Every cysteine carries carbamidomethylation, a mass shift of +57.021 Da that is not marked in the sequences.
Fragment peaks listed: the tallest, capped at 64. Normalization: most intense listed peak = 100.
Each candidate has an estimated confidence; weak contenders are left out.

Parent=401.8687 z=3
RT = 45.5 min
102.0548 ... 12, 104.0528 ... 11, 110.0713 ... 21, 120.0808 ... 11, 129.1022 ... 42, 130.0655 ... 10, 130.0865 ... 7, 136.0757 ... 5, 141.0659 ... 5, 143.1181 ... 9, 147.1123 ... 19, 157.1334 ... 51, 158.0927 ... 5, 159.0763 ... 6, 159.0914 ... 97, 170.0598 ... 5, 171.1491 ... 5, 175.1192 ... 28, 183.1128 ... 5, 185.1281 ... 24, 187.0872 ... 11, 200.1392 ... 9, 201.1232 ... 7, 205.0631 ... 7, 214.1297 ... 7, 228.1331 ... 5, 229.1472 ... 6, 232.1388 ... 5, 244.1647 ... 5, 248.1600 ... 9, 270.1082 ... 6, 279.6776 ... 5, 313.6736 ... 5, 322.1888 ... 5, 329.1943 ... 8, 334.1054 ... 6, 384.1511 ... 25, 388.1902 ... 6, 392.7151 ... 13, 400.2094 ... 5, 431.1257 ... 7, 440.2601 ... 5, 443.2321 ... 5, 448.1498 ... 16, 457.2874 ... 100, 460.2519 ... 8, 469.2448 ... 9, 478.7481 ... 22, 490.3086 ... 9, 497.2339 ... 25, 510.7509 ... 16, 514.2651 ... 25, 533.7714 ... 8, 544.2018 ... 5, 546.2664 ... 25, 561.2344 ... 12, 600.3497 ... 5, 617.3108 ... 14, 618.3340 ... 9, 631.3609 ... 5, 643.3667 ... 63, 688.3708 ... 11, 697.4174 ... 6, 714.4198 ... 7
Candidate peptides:
* M(+15.99)GENIWGRPK [0.99]
PTMs: oxidation on M1
Molecular formula: C52H82N16O15S
Monoisotopic mass: 1202.5866 Da
Mass error: -2.0 ppm
Bonds covered: 7 of 9
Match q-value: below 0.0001
Measured neutral mass: 1202.584 Da
Ions assigned:
102.0548 ... 12 <imm(E)>, 104.0528 ... 11 <imm(M)>, 110.0713 ... 21 <n/a>, 120.0808 ... 11 <n/a>, 129.1022 ... 42 <y1-H2O>, 130.0655 ... 10 <n/a>, 130.0865 ... 7 <y1-NH3>, 136.0757 ... 5 <n/a>, 141.0659 ... 5 <b2-CH4SO>, 143.1181 ... 9 <n/a>, 147.1123 ... 19 <y1>, 157.1334 ... 51 <n/a>, 158.0927 ... 5 <n/a>, 159.0763 ... 6 <n/a>, 159.0914 ... 97 <imm(W)>, 170.0598 ... 5 <n/a>, 171.1491 ... 5 <n/a>, 175.1192 ... 28 <n/a>, 183.1128 ... 5 <n/a>, 185.1281 ... 24 <n/a>, 187.0872 ... 11 <n/a>, 200.1392 ... 9 <n/a>, 201.1232 ... 7 <n/a>, 205.0631 ... 7 <b2>, 214.1297 ... 7 <n/a>, 228.1331 ... 5 <n/a>, 229.1472 ... 6 <y4++>, 232.1388 ... 5 <n/a>, 244.1647 ... 5 <y2>, 248.1600 ... 9 <n/a>, 270.1082 ... 6 <b3-CH4SO>, 279.6776 ... 5 <n/a>, 313.6736 ... 5 <y5-NH3++>, 322.1888 ... 5 <y5++>, 329.1943 ... 8 <n/a>, 334.1054 ... 6 <b3>, 384.1511 ... 25 <b4-CH4SO>, 388.1902 ... 6 <n/a>, 392.7151 ... 13 <n/a>, 400.2094 ... 5 <int(WGR)>, 431.1257 ... 7 <b4-NH3>, 440.2601 ... 5 <y4-NH3>, 443.2321 ... 5 <n/a>, 448.1498 ... 16 <b4>, 457.2874 ... 100 <y4>, 460.2519 ... 8 <n/a>, 469.2448 ... 9 <n/a>, 478.7481 ... 22 <n/a>, 490.3086 ... 9 <n/a>, 497.2339 ... 25 <b5-CH4SO>, 510.7509 ... 16 <n/a>, 514.2651 ... 25 <n/a>, 533.7714 ... 8 <n/a>, 544.2018 ... 5 <b5-NH3>, 546.2664 ... 25 <n/a>, 561.2344 ... 12 <b5>, 600.3497 ... 5 <n/a>, 617.3108 ... 14 <n/a>, 618.3340 ... 9 <n/a>, 631.3609 ... 5 <n/a>, 643.3667 ... 63 <y5>, 688.3708 ... 11 <n/a>, 697.4174 ... 6 <n/a>, 714.4198 ... 7 <n/a>

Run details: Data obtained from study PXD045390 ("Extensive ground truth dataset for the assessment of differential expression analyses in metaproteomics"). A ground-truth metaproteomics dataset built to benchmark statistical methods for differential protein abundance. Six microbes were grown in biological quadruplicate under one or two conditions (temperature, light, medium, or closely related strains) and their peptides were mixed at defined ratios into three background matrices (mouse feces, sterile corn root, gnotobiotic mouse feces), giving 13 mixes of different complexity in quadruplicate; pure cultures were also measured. The digestion used trypsin. Measured on Orbitrap Exploris 480 (HCD).